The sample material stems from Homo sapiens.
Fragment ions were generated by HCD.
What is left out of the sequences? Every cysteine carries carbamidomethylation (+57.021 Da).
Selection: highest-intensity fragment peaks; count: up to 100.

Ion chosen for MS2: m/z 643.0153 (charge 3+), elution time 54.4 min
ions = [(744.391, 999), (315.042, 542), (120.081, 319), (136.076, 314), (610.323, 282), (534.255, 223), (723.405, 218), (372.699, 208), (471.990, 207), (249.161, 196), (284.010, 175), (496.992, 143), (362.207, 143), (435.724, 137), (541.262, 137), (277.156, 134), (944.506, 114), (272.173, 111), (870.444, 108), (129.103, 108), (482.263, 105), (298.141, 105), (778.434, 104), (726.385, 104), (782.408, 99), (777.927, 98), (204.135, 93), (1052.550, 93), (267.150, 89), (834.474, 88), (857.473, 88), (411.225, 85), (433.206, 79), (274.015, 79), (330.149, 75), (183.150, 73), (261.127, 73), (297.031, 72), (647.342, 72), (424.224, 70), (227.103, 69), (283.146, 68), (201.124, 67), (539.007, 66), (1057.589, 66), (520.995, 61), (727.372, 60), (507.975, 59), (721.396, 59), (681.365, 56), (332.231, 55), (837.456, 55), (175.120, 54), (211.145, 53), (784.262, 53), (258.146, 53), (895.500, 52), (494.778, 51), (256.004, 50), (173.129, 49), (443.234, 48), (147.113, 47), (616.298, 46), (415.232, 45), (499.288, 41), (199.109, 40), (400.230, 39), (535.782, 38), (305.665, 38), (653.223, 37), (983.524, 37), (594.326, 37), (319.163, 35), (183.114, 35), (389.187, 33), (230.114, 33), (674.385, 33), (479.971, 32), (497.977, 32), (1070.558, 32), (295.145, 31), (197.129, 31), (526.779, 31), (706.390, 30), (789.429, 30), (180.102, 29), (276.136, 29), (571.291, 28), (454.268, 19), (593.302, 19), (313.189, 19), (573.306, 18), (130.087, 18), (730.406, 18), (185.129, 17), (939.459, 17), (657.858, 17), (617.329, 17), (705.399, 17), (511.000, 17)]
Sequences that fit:
1. PEALAQLM[Oxidation]LSIPLTNDGK: 99%
Modifications: oxidation on M8
Chemical formula: C84H143N21O28S
Precursor mass error: +5.6 ppm
Intensity explained: 41%
Bond coverage: 16 of 17
Taxon: Homo sapiens
Labelled peaks:
129.103 y1-18
130.087 y1-17
147.113 y1
199.109 a2
204.135 y2
227.103 b2
298.141 b3
313.189 internal-LAQ
319.163 y3
372.699 y7(2+)
389.187 internal-QLM[Oxidation]
411.225 b4
433.206 y4
454.268 a5
482.263 b5
534.255 y5
541.262 internal-PLTND
610.323 b6
647.342 y6
705.399 b7-18
723.405 b7
726.385 y7-18
744.391 y7
857.473 y8
870.444 b8
944.506 y9
983.524 b9
1052.550 b10-18
1057.589 y10
1070.558 b10